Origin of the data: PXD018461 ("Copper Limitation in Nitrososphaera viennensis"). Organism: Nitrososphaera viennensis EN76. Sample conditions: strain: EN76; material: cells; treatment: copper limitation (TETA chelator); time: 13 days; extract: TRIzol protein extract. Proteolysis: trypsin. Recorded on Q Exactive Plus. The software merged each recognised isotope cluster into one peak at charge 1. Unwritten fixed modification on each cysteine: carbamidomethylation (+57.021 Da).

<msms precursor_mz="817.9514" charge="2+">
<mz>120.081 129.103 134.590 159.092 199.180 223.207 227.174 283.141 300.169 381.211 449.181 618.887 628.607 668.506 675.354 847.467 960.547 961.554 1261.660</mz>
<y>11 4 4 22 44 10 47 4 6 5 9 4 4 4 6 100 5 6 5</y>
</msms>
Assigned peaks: y3 +FSK = 381.211, y8 = 847.467, y9 +L = 960.547, y11 +DW = 1261.660, b2 +LL = 227.174, b5 +FDW = 675.354, y1-H2O = 129.103, a2 = 199.180, PAN internal = 283.141, WL internal = 300.169, FDW internal = 449.181, imm F = 120.081, imm W = 159.092
First choice: LLFDWLPANLAFSK, probability 90%
PTMs: none; Calculated monoisotopic mass: 1633.8868 Da; Mass error: +0.9 ppm; Share of listed intensity explained: 90%; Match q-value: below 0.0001; Protein: Putative asparagine synthase (asnB, A0A060HHQ4); Organism: Nitrososphaera viennensis; Measured neutral mass: 1633.888 Da